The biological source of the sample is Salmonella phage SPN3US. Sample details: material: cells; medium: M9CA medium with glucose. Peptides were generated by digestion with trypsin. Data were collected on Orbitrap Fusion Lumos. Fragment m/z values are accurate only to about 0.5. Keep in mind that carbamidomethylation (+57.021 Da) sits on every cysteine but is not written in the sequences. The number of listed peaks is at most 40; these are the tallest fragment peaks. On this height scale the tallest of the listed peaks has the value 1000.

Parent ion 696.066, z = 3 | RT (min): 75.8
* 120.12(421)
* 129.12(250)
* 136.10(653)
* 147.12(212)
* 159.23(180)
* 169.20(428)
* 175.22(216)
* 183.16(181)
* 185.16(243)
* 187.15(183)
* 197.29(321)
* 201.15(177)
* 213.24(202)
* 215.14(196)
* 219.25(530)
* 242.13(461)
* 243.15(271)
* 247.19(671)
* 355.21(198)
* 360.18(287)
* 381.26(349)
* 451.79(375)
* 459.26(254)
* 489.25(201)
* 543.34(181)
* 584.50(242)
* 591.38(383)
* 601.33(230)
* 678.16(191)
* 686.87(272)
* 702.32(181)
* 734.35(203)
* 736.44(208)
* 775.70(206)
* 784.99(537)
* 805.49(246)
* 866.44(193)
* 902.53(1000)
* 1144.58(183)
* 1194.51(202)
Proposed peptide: AAVLYPHGLHVLLTGPSGVGK
Conf.: 0.90
Bonds covered: 8 of 20
Peak annotations: 129.12 y1-H2O, 136.10 immonium Y, 147.12 y1, 187.15 y2-NH3, 242.13 b3, 355.21 b4, 360.18 y4, 601.33 y7, 702.32 y8, 734.35 b7-H2O or b14-H2O++, 736.44 y15++, 784.99 y16++, 866.44 y17++